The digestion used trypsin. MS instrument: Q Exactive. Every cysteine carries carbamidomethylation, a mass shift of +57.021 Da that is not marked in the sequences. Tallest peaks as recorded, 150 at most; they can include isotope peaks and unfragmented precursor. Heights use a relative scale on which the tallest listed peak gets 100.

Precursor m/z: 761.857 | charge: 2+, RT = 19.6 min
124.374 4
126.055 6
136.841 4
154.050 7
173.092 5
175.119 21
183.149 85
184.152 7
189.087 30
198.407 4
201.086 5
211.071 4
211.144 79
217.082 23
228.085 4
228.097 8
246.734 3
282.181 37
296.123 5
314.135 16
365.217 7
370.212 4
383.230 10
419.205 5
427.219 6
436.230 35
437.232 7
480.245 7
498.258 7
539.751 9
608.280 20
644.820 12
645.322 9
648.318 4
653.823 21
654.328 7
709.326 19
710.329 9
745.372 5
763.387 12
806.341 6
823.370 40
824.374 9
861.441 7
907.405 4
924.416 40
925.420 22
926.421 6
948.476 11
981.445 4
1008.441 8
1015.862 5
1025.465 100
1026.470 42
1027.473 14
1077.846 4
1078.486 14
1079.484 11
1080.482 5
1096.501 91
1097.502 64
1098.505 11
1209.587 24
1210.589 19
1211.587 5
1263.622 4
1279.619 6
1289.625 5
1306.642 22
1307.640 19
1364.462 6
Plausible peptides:
- SEPLATTNTGDFNR (0.99)
Mods: none; Formula: C63H99N19O25; Share of listed intensity explained: 89%; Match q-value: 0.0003; Measured neutral mass: 1521.699 Da; Cleavage: one end was not made by the enzyme
Annotation: y_9 (1025.47), y_10 (1096.50), internal-PL-CO (183.15), internal-PL (211.14), y_10 isotope (1097.50), y_9 isotope (1026.47), y_8 (924.42), y_7 (823.37), internal-PLA (282.18), y_3 (436.23), a_2 (189.09), y_11 (1209.59), b_2 (217.08), y_12 (1306.64), y_8 isotope (925.42), y_12++ (653.82), y_1 (175.12), y_5 (608.28), y_11 isotope (1210.59), y_12 isotope (1307.64), y_6 (709.33), b_3 (314.14), y_9 2nd isotope (1027.47), y_10-H2O (1078.49), y_12-H2O++ (644.82), y_10 2nd isotope (1098.51), y_10-H2O isotope (1079.48), internal-PLAT (383.23), y_7 isotope (824.37), y_12-H2O++ isotope (645.32), y_10-H2O++ (539.75), y_6 isotope (710.33), y_9-NH3 (1008.44), y_3 isotope (437.23), internal-PL-CO isotope (184.15), y_12++ isotope (654.33), b_5 (498.26), b_5-H2O (480.25), y_7-NH3 (806.34), y_8 2nd isotope (926.42), b_4 (427.22), y_10-H2O 2nd isotope (1080.48), y_11 2nd isotope (1211.59), y_3-NH3 (419.21), internal-AT (173.09), b_3-H2O (296.12)